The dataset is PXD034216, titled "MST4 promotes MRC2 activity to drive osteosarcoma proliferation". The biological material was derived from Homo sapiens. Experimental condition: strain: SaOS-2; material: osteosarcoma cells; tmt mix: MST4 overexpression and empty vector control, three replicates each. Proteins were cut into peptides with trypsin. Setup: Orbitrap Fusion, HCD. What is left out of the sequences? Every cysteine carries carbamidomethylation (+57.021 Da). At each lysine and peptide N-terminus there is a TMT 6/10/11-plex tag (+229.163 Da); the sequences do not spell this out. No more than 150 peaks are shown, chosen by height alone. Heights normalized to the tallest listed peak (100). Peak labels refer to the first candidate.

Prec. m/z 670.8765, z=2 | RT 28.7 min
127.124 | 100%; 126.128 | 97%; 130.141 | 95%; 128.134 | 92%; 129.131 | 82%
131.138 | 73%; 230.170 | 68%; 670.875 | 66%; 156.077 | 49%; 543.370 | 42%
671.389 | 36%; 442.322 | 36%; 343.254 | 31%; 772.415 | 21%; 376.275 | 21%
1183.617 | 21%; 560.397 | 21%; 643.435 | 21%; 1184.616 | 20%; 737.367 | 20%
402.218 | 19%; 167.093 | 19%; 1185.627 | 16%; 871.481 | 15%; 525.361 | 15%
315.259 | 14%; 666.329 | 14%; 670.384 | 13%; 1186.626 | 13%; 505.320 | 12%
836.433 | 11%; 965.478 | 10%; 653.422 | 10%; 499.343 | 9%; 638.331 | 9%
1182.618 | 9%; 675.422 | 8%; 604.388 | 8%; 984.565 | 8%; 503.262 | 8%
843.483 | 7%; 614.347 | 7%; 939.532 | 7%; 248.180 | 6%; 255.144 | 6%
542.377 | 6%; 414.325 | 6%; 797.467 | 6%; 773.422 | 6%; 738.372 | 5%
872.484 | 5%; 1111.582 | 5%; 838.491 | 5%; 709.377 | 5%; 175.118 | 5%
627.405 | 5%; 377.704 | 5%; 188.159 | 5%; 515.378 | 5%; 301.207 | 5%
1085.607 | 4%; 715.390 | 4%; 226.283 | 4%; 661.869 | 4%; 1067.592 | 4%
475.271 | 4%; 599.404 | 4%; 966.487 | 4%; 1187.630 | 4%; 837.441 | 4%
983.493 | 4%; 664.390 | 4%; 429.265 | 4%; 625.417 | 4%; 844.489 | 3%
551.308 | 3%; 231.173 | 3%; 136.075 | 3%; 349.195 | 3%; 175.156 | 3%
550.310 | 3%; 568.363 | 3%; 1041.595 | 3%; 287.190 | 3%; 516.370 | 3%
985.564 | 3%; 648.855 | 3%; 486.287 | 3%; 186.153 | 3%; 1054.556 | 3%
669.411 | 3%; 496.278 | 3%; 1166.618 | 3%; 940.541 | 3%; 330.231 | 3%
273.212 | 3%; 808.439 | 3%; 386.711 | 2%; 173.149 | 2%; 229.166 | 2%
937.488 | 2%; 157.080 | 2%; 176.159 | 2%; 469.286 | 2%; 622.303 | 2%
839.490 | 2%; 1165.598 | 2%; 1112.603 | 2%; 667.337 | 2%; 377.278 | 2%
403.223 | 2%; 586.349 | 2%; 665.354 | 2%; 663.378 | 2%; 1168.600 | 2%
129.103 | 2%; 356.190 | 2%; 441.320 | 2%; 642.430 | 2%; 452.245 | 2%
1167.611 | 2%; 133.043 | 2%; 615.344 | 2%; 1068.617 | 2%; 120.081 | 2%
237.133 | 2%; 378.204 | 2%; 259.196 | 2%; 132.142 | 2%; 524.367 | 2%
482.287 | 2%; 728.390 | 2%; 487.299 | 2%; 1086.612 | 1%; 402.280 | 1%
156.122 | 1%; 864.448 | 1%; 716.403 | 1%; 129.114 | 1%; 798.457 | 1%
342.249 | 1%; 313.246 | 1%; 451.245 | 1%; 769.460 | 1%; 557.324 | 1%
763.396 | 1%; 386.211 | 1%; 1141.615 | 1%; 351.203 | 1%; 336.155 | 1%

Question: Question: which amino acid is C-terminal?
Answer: It is lysine (K).

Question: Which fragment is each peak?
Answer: reporter 126.13, reporter 127.12, reporter 128.13, reporter 129.13, reporter 130.14, reporter 131.14, reporter isotope 132.14, imm(Y) 136.08, intact tag 230.17, intact tag isotope 231.17, a1+ 259.20, b1+ 287.19, TYA internal 336.16, y1+ 376.28, y1+ isotope 377.28, b2+ 402.22, b2+ isotope 403.22, a3+ 475.27, y2-H2O+ 487.30, b3+ 503.26, y2+ 505.32, y3+ 604.39, a4+ 638.33, precursor-H2O++ 661.87, b4+ 666.33, b4+ isotope 667.34, precursor++ 670.88, y4+ 675.42, b5+ 737.37, b5+ isotope 738.37, a6+ 808.44, b6+ 836.43, b6+ isotope 837.44, y5+ 838.49, y5+ isotope 839.49, y6+ 939.53, y6+ isotope 940.54, b7+ 965.48, b7+ isotope 966.49, y7+ 1054.56

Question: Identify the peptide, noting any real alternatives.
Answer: GDTYAVEK
Confidence: confident

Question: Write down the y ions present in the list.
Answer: y1, y2, y3, y4, y5, y6 and y7.

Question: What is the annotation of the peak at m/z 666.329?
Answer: The ion b4+ gives the peak at m/z 666.329; it corresponds to the first 4 residues (GDTY), charge 1+.

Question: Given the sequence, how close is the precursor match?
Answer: theoretical_mz=670.8767; error=-0.4 ppm.